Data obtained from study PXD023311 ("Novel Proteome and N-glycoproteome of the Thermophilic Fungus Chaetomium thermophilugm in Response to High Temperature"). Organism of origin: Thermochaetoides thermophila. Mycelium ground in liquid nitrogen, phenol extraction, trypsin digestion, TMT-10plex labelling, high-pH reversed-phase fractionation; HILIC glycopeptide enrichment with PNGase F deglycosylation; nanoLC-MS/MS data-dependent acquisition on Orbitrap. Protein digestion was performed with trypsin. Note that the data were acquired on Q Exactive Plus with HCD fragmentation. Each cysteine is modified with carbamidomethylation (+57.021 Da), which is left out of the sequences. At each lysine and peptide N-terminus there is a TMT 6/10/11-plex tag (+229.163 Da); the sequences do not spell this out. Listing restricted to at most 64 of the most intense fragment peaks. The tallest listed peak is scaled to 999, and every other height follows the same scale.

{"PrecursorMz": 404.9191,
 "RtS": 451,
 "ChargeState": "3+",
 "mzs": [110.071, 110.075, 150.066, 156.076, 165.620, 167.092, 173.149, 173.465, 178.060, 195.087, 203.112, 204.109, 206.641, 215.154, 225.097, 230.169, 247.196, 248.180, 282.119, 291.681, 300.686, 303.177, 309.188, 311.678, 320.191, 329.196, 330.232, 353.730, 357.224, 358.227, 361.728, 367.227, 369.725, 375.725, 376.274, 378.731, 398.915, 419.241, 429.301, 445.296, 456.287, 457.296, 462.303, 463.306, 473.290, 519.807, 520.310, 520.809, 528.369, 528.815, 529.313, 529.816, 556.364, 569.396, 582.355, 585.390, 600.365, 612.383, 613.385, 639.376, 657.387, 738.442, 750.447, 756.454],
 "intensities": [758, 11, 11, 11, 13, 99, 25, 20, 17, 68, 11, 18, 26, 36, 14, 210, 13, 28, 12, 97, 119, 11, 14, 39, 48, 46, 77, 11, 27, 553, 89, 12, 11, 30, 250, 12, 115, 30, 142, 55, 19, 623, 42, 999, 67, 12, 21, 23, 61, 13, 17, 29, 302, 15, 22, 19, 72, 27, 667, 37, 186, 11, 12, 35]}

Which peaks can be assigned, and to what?
  376.274 y1+
  463.306 y2+
  600.365 y3+
  300.686 y3++
  657.387 y4+
  329.196 y4++
  756.454 y5+
  378.731 y5++
  358.227 b1+
  457.296 b2+
  556.364 b3+
  613.385 b4+
  750.447 b5+
  375.725 b5++
  419.241 b6++
  445.296 y2-H2O+
  582.355 y3-H2O+
  291.681 y3-H2O++
  639.376 y4-H2O+
  320.191 y4-H2O++
  738.442 y5-H2O+
  369.725 y5-H2O++
  330.232 a1+
  429.301 a2+
  528.369 a3+
  585.390 a4+
  398.915 p-H2O+++
  167.092 int GH-CO
  195.087 int GH
  225.097 int HS
  282.119 int GHS
  110.071 imm H
  230.169 cleaved tag

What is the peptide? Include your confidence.
QVVGHSK [secure, 99%]

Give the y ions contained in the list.
y1, y2, y3, y4 and y5.

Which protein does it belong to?
40S ribosomal protein S25 (CTHT_0015340, G0S1Y9, Chaetomium thermophilum), residues 80 to 86.

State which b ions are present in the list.
b1, b2, b3, b4, b5 and b6.